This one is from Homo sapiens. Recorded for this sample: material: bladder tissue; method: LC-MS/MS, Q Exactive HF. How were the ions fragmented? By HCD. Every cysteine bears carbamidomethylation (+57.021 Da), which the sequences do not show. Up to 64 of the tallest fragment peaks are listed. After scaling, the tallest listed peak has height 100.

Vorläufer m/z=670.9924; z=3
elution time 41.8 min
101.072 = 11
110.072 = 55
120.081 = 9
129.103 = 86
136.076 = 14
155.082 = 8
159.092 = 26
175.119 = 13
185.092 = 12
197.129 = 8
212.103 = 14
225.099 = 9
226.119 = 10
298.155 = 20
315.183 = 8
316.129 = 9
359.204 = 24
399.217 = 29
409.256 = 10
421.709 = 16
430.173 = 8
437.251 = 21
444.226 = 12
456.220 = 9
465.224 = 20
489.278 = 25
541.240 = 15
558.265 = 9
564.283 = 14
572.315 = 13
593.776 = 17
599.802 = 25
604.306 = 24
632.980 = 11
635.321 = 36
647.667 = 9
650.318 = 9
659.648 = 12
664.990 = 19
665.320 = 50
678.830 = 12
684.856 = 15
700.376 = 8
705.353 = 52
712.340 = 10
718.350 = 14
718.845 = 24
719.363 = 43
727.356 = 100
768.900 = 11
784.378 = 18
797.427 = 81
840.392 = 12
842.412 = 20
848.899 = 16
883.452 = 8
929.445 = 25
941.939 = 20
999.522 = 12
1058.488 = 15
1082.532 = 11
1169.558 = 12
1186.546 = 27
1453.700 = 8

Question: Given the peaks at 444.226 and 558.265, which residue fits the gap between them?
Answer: Between the peaks lies a gap of 114.039, matching asparagine (N), for which the residue mass is 114.043.

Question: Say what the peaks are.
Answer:
ion	m/z
y(14) 2+	727.356
Imm-H	110.072
y(6)	705.353
prec-NH3 3+	665.320
y(11)	1186.546
Imm-W	159.092
y(8)	929.445
y(4)	489.278
y(5)	604.306
y(14)-NH3 2+	718.845
y(7)	842.412
b(2)-NH3	298.155
y(17) 2+	941.939
y(8) 2+	465.224
prec-H2O 3+	664.990
y(15) 2+	784.378
y(11) 2+	593.776
y(7) 2+	421.709
y(16) 2+	848.899
b(4)-NH3	541.240
y(9)	1058.488
y(14)-H2O 2+	718.350
internal NP	212.103
y(16)-NH3 2+	840.392
b(11)	1169.558
y(13) 2+	678.830
b(3)	444.226
b(10)	1082.532
b(6)	712.340
internal WE	316.129
y(12) 2+	650.318
internal SH	225.099
y(8)-H2O 2+	456.220
b(4)	558.265
b(2)	315.183
y(14)	1453.700
internal PG	155.082
internal WEN	430.173

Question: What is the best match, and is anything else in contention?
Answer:
1. KWENPGLGAESHTDSLRN (prob. 99%)